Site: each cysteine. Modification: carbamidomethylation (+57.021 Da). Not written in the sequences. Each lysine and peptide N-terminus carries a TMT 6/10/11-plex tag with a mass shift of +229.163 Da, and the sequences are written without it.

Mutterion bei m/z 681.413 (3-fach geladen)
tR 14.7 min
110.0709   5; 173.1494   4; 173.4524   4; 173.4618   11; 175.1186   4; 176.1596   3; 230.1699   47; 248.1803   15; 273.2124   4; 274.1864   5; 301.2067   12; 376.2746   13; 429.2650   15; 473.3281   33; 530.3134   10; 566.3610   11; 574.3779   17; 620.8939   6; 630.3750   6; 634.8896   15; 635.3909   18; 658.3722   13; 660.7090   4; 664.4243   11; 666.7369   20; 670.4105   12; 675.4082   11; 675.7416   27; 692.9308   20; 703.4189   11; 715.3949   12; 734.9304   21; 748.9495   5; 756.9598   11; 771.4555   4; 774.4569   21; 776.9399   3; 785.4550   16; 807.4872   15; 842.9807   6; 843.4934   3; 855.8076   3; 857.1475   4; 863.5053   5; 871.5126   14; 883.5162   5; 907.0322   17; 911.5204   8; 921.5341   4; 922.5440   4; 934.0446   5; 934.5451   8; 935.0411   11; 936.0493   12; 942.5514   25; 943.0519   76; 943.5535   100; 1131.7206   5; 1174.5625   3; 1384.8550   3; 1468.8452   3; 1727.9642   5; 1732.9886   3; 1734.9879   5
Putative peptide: AQTQGPVKAETPK (secure)
Mods: only the fixed ones
Chemical formula: C82[13C]12H159N20[15N]3O26
Cleavages seen: 11 of 12
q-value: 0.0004
Protein match: IQ domain-containing protein N (IQCN, Q9H0B3)
Location: 312-324
Observed mass: 2041.217 Da
Order not shown by the fragments: P6-V7
Peak assignments:
230.1699: tag ion
273.2124: a1
301.2067: b1
376.2746: y1
429.2650: b2
473.3281: y2
530.3134: b3
566.3610: y6²⁺
574.3779: y3
630.3750: a4
634.8896: b8²⁺
635.3909: b8²⁺ 13C
658.3722: b4
664.4243: y8²⁺
670.4105: b9²⁺
675.4082: p-H2O³⁺
675.7416: p-NH3³⁺
692.9308: y9²⁺
703.4189: y4
715.3949: b5
734.9304: b10²⁺
756.9598: y10²⁺
774.4569: y5
776.9399: b11-NH3²⁺
785.4550: b11²⁺
807.4872: y11²⁺
871.5126: y12²⁺
883.5162: a7
911.5204: b7
1131.7206: y6
1384.8550: y9
1468.8452: b10

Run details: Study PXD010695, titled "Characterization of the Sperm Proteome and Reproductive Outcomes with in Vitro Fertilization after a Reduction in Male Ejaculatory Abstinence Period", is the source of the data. organism=Homo sapiens. Sperm proteins digested with trypsin; label-free LC-MS/MS proteomics and analysis of lysine modifications (trimethyl, butyryl, propionyl, malonyl). Sample details: material: sperm from semen; clinical group: normal. Protein digestion was performed with trypsin. Tandem mass spectra were obtained on Orbitrap Fusion by means of HCD fragmentation.